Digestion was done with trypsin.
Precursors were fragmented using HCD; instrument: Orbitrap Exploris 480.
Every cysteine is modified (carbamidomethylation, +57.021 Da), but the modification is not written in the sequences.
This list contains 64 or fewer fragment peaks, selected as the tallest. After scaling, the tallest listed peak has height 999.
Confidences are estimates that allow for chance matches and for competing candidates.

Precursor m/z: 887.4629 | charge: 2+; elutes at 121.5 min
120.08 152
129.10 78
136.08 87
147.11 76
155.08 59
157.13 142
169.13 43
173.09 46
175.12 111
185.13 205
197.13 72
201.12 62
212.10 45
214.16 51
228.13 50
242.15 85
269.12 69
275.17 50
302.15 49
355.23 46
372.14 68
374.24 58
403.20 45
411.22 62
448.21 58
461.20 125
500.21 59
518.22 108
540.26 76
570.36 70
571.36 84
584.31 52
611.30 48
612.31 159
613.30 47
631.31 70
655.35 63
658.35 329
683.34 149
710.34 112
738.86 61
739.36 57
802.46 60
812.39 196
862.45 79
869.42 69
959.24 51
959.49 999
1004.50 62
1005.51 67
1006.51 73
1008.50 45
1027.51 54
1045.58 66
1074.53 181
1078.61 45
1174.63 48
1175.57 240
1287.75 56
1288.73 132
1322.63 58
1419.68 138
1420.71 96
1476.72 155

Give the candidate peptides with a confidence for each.
ALLGPFTDPGFPLGTDR
Reliability: confident, 99%

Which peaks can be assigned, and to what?
- 175.12: y1
- 448.21: y4
- 658.35: y6
- 862.45: y8
- 959.49: y9
- 1074.53: y10
- 1175.57: y11
- 1322.63: y12
- 1419.68: y13
- 710.34: y13++
- 1476.72: y14
- 738.86: y14++
- 185.13: b2
- 355.23: b4
- 157.13: a2
- 155.08: int(GP)
- 302.15: int(GPF)
- 403.20: int(GPFT)
- 461.20: int(PFTD)
- 120.08: Imm-F

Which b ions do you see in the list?
b2 and b4.